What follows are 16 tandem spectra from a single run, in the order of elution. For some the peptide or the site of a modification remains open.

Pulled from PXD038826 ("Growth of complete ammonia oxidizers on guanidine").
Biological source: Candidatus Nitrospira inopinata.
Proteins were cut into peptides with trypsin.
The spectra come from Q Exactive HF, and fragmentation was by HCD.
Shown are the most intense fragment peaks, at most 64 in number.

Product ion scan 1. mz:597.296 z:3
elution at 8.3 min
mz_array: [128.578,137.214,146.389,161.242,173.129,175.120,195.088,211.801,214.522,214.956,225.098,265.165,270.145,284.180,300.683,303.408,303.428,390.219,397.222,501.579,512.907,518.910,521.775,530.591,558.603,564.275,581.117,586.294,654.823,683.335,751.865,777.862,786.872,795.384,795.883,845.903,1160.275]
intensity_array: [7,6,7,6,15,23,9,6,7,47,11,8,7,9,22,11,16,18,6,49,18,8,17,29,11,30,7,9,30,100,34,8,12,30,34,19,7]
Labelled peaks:
175.120,y1
265.165,y4^2
300.683,y5^2
521.775,y9^2
586.294,y10^2
654.823,y11^2
683.335,y12^2
751.865,y13^2
501.579,y13^3
795.384,y14^2
530.591,y14^3
845.903,y15^2
564.275,y15^3
786.872,y14-17^2
270.145,b3-18
173.129,a2
195.088,internal-HG
225.098,internal-SH
795.883,y14^2 iso1
Candidates:
1) VTSHGHEQQGEAPTRR (99%)

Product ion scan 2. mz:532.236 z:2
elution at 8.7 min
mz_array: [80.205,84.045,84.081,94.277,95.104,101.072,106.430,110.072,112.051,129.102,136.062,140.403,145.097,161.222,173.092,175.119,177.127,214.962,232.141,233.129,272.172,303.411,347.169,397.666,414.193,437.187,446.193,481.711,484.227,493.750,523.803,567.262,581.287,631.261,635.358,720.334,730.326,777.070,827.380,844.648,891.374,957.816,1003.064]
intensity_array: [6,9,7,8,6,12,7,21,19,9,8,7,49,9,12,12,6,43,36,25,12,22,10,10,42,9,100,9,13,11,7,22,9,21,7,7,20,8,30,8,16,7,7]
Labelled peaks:
175.119,y1
232.141,y2
347.169,y3
484.227,y4
631.261,y5
397.666,y6^2
891.374,y7
446.193,y7^2
481.711,y8^2
173.092,b2
567.262,y5-64
730.326,y6-64
827.380,y7-64
414.193,y7-64^2
437.187,y7-18^2
145.097,a2
110.072,H immonium
Candidates:
1) TAPYM(ox)HDGR (99%)

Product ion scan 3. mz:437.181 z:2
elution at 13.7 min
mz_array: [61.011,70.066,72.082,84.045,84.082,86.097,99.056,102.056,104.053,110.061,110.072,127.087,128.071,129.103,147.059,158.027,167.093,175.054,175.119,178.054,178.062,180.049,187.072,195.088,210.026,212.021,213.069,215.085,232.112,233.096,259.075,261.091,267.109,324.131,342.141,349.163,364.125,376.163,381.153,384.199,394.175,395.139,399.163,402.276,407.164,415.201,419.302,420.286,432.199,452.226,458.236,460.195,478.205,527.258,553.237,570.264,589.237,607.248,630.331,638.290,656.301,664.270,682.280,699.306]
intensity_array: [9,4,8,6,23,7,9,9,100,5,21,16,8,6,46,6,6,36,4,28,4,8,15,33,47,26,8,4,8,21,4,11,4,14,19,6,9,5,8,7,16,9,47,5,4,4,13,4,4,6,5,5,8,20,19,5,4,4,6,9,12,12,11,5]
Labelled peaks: none made
Candidates: no peptide assigned

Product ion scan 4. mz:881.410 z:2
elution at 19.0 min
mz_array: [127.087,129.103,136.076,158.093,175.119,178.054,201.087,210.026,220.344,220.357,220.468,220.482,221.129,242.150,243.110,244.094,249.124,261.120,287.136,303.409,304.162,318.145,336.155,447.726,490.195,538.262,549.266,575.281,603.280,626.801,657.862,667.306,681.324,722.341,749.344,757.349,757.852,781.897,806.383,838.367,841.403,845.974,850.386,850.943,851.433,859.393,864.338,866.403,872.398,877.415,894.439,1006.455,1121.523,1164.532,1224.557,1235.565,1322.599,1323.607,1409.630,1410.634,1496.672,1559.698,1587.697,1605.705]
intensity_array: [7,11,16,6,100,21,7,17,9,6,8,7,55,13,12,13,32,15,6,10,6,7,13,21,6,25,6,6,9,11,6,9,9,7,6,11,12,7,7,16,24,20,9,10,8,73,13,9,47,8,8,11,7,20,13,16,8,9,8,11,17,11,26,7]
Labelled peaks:
175.119,y1
304.162,y2
538.262,y4
667.306,y5
894.439,y7
626.801,y11^2
757.349,y14^2
249.124,b2
336.155,b3
1224.557,b12
1587.697,b15
158.093,y1-17
287.136,y2-17
806.383,y6-17
877.415,y7-17
1006.455,y8-17
1164.532,y10-17
1235.565,y11-17
1322.599,y12-17
1409.630,y13-17
1496.672,y14-17
318.145,b3-18
221.129,a2
1559.698,a15
872.398,precursor-18^2
201.087,internal-EA
136.076,Y immonium
757.852,y14^2 iso1
1323.607,y12-17 iso1
1410.634,y13-17 iso1
Candidates:
1) TFSSSAGTEAREAYER (99%)

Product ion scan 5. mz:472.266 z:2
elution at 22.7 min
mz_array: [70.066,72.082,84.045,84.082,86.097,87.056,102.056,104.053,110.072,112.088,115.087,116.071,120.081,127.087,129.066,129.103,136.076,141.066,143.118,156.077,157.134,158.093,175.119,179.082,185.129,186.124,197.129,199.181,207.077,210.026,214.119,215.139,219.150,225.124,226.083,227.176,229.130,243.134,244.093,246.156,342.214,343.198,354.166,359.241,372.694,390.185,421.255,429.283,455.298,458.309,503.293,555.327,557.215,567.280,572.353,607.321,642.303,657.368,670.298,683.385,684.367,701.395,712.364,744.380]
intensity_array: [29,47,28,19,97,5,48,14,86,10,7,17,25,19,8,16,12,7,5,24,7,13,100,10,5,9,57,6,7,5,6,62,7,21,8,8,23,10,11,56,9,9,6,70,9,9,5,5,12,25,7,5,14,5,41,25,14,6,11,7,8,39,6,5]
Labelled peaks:
175.119,y1
246.156,y2
359.241,y3
458.309,y4
572.353,y5
701.395,y6
243.134,b2
158.093,y1-17
229.130,y2-17
342.214,y3-17
555.327,y5-17
683.385,y6-18
684.367,y6-17
225.124,b2-18
354.166,b3-18
567.280,b5-18
102.056,a1
215.139,a2
157.134,internal-IA-28
185.129,internal-IA
186.124,internal-NV-28
214.119,internal-NV
226.083,internal-EN-18
244.093,internal-EN
72.082,V immonium
84.045,E-18 immonium
86.097,L/I immonium
87.056,N immonium
112.088,R-17 immonium
Candidates:
1) ELENVIAR (98%)

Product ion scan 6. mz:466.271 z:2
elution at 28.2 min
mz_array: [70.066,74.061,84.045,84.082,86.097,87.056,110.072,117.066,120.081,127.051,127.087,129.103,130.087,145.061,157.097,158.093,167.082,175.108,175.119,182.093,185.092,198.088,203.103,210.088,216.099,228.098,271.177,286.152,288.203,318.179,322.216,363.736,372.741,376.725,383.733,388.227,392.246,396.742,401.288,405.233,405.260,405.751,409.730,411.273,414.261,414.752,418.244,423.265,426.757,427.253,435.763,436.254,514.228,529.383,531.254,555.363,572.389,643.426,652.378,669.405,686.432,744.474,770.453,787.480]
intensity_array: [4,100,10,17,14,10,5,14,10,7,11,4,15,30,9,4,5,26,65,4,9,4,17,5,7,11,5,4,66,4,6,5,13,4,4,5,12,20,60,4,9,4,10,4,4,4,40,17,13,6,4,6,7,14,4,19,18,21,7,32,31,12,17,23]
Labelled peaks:
175.119,y1
288.203,y2
401.288,y3
686.432,y5
787.480,y6
145.061,b2
531.254,b5
158.093,y1-17
271.177,y2-17
669.405,y5-17
770.453,y6-17
127.051,b2-18
228.098,b3-18
514.228,b5-17
117.066,a2
286.152,internal-ER
74.061,T immonium
84.045,E-18 immonium
86.097,L/I immonium
Candidates:
1) SGTERLLR (75%)
2) anything else (25%)

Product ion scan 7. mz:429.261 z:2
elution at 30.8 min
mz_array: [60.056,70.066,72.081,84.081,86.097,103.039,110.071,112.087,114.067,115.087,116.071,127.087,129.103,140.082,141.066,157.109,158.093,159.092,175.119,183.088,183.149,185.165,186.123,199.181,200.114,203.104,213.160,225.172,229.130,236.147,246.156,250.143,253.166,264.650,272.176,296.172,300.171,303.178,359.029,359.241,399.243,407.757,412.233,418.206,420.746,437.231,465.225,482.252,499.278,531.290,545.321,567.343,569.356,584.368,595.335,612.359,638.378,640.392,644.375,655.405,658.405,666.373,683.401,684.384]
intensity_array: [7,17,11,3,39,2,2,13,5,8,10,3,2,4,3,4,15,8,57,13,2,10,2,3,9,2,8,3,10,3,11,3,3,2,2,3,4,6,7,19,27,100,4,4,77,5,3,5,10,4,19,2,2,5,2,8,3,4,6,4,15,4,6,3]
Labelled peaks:
175.119,y1
246.156,y2
303.178,y3
612.359,b5
683.401,b6
157.109,y1-18
158.093,y1-17
229.130,y2-17
684.384,y6-17
253.166,b2-17
595.335,b5-17
666.373,b6-17
584.368,a5
655.405,a6
420.746,precursor-17^2
86.097,L/I immonium
112.087,R-17 immonium
Candidates:
1) RLREGAR (30%)
2) anything else (70%)

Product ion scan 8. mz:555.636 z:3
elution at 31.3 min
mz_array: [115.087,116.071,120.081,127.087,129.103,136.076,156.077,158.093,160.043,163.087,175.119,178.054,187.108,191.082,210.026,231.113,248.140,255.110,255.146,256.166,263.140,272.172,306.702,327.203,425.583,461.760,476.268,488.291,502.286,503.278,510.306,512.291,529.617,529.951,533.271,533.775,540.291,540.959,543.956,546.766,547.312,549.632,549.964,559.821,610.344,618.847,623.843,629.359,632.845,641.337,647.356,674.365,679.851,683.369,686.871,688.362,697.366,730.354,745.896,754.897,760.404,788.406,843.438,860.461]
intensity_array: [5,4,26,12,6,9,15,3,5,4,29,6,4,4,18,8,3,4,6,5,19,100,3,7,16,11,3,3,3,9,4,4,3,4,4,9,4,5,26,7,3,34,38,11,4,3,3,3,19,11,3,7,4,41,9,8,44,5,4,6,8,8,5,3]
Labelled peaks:
175.119,y1
272.172,y2
503.278,y8^2
559.821,y9^2
425.583,y10^3
860.461,b7
632.845,b10^2
697.366,b11^2
745.896,b12^2
158.093,y1-17
255.146,y2-17
540.291,y4-17
641.337,y5-17
788.406,y6-17
629.359,y10-17^2
686.871,y11-17^2
760.404,y12-17^2
730.354,b6-17
843.438,b7-17
623.843,b10-18^2
688.362,b11-18^2
248.140,a2
549.632,precursor-18^3
549.964,precursor-17^3
120.081,F immonium
Candidates:
1) QFDRLSLFTREPR (95%)

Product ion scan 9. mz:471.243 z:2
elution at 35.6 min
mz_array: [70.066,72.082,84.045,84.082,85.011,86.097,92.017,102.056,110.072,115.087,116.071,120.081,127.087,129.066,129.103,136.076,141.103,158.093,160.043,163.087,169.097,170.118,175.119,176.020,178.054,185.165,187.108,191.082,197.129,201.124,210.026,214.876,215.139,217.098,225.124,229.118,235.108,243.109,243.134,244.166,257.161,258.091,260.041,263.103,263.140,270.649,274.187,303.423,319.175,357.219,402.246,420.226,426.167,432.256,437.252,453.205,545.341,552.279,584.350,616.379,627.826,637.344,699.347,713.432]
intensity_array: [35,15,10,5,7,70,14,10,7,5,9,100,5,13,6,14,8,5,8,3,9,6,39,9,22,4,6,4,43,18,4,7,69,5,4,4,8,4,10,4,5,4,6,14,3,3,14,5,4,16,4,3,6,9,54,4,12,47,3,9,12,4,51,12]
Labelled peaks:
175.119,y1
274.187,y2
437.252,y3
552.279,y4
699.347,y5
243.134,b2
158.093,y1-17
257.161,y2-17
420.226,y3-17
225.124,b2-18
102.056,a1
215.139,a2
235.108,internal-FD-28
263.103,internal-FD
263.140,internal-YV
426.167,internal-FDY
72.082,V immonium
84.045,E-18 immonium
86.097,L/I immonium
120.081,F immonium
136.076,Y immonium
Candidates:
1) EIFDYVR (90%)

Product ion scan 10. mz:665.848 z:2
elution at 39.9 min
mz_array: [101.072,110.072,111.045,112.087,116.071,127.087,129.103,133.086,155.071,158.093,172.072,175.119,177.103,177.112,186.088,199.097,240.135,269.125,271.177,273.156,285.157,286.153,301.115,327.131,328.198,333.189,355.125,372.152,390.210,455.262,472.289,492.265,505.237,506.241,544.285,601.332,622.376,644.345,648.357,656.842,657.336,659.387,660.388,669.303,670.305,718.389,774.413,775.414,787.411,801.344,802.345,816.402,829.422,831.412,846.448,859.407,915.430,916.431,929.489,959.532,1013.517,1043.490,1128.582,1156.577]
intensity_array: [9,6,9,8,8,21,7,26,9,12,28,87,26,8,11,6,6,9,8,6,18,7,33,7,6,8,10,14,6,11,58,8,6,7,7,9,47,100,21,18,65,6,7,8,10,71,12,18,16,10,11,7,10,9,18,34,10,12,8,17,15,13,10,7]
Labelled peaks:
175.119,y1
718.389,y6
846.448,y7
959.532,y8
186.088,b2
301.115,b3
372.152,b4
829.422,y7-17
355.125,b4-17
158.093,a2
656.842,precursor-18^2
657.336,precursor-17^2
101.072,Q immonium
112.087,R-17 immonium
Candidates:
1) ANDALQPFLADR (80%)
2) anything else (20%)

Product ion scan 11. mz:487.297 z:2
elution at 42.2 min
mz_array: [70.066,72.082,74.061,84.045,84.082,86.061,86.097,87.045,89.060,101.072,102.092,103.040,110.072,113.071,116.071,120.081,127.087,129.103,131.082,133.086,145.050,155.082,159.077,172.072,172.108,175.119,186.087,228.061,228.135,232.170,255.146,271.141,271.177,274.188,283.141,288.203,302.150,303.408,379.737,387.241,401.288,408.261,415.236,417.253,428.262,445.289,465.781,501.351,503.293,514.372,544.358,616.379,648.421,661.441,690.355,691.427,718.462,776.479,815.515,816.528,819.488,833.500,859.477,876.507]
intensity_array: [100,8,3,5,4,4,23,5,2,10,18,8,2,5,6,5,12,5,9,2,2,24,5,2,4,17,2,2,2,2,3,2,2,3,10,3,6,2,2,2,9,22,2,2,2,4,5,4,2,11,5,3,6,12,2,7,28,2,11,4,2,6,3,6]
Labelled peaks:
175.119,y1
288.203,y2
401.288,y3
514.372,y4
661.441,y5
718.462,y6
815.515,y7
408.261,y7^2
159.077,b2
271.177,y2-17
131.082,a2
228.135,a3
127.087,internal-PG-28
155.082,internal-PG
302.150,internal-PGF
415.236,internal-PGFI
70.066,P immonium
74.061,T immonium
86.097,L/I immonium
120.081,F immonium
Candidates:
1) GTPGFILLR (99%)

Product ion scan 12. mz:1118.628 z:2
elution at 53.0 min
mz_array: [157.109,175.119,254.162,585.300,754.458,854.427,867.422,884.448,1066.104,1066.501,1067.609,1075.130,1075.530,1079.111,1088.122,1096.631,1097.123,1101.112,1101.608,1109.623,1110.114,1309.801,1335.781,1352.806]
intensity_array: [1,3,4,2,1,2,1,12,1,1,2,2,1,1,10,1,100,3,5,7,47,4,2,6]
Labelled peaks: none made
Candidates: unknown

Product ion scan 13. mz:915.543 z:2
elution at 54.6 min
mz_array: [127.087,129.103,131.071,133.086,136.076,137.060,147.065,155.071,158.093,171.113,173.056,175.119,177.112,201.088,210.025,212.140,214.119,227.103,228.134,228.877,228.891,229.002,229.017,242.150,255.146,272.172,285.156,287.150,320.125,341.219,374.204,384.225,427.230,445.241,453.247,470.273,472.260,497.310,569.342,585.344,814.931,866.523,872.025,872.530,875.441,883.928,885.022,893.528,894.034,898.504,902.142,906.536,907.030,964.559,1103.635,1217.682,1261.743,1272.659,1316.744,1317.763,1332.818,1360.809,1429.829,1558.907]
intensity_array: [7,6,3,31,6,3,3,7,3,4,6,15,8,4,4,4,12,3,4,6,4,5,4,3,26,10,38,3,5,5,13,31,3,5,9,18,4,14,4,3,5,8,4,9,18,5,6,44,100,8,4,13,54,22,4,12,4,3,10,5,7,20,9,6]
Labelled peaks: none made
Candidates: unknown

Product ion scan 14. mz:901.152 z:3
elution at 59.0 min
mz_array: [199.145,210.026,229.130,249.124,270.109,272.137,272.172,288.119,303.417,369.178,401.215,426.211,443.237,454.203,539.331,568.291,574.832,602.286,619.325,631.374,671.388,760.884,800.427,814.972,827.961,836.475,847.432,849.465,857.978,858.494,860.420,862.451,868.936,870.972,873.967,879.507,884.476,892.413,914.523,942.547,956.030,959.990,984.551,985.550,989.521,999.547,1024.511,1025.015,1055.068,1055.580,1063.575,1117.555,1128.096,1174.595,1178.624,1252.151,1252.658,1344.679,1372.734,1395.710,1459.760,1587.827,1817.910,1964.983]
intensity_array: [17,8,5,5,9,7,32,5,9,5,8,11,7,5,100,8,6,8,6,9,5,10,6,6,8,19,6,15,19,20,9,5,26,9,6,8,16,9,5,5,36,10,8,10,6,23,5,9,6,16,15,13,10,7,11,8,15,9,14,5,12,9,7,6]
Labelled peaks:
272.172,y2
539.331,y5
574.832,y10^2
631.374,y11^2
956.030,y16^2
999.547,y17^2
1063.575,y18^2
1128.096,y19^2
1178.624,y20^2
1252.151,y21^2
199.145,b2
1055.068,y18-17^2
1252.658,y21^2 iso1
Candidates:
1) VVFTEQSPYLFELPQRLDPAVPR (90%)

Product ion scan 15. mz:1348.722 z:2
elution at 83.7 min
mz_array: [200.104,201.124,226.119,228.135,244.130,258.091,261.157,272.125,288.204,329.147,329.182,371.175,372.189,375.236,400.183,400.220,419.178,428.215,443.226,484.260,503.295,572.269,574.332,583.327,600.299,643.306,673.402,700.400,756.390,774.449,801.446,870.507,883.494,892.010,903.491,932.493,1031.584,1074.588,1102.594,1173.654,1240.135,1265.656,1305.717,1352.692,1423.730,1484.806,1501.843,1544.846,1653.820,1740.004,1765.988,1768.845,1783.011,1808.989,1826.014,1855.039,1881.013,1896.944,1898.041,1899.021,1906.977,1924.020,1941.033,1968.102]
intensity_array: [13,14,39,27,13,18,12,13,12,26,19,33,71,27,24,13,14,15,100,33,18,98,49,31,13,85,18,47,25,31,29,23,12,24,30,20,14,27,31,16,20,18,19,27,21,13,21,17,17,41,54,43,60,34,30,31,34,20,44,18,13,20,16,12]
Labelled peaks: none made
Candidates: unknown

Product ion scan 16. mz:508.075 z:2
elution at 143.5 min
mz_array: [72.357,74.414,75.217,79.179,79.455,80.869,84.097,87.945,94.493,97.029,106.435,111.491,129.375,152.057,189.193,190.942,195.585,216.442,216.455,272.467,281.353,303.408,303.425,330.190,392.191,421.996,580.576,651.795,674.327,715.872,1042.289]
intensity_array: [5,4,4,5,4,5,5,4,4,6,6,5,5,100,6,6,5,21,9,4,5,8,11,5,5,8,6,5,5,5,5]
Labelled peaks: none made
Candidates: not identified